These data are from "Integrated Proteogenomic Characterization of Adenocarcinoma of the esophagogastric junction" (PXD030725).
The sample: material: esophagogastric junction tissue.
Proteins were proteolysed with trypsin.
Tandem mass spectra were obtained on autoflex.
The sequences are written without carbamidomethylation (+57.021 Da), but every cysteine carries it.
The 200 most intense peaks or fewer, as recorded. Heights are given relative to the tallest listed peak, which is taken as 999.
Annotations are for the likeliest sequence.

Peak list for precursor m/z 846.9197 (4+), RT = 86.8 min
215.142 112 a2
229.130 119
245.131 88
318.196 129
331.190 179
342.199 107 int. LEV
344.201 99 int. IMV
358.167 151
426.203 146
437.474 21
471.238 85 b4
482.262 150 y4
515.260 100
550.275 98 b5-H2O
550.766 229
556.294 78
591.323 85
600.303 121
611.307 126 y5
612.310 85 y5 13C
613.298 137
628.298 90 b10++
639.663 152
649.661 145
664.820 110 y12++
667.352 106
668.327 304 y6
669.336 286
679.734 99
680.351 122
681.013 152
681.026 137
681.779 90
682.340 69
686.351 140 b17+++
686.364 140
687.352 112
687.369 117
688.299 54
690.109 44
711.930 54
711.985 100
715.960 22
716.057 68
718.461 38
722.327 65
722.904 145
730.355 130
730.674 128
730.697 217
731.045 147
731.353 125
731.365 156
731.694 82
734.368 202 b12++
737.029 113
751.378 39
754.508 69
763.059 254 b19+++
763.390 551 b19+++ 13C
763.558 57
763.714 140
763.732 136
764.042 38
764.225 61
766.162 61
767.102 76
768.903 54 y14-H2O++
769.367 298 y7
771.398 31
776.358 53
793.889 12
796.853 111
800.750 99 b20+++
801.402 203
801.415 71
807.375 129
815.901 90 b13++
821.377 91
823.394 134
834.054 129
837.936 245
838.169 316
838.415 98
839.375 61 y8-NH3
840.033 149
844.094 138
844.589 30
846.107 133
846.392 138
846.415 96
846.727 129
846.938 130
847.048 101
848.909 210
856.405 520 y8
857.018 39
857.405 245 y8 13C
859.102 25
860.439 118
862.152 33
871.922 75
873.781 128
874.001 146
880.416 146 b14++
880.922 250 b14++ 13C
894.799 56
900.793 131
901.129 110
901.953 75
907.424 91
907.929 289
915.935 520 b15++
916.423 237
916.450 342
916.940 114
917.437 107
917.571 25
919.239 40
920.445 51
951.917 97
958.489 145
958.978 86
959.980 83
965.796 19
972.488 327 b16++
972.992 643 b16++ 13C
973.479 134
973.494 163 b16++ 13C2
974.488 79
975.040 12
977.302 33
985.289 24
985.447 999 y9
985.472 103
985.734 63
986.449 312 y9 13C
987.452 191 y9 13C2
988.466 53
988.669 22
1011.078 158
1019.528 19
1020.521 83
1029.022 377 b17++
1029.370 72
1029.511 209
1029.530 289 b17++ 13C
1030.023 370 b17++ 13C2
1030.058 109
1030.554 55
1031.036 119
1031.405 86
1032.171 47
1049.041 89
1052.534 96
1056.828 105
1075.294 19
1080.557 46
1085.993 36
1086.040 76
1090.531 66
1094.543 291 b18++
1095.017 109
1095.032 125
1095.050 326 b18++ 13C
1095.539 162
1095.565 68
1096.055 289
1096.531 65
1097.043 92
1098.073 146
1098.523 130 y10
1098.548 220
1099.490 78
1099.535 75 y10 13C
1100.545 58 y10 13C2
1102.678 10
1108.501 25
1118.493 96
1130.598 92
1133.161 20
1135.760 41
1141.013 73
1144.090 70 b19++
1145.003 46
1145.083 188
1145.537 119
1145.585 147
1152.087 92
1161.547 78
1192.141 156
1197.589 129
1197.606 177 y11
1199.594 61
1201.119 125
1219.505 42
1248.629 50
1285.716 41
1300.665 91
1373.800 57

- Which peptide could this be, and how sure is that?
  ELEVPHFHHELVYEAIIMVLESTGESTFK
Match probability: 98%

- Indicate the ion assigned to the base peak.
  m/z 985.447 corresponds to y9, i.e. the last 9 residues (ESTGESTFK), charge 1+.

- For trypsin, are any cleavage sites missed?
  None were missed.

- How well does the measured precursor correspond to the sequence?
  The theoretical value, m/z 846.9260, yields a relative error of -7.4 ppm.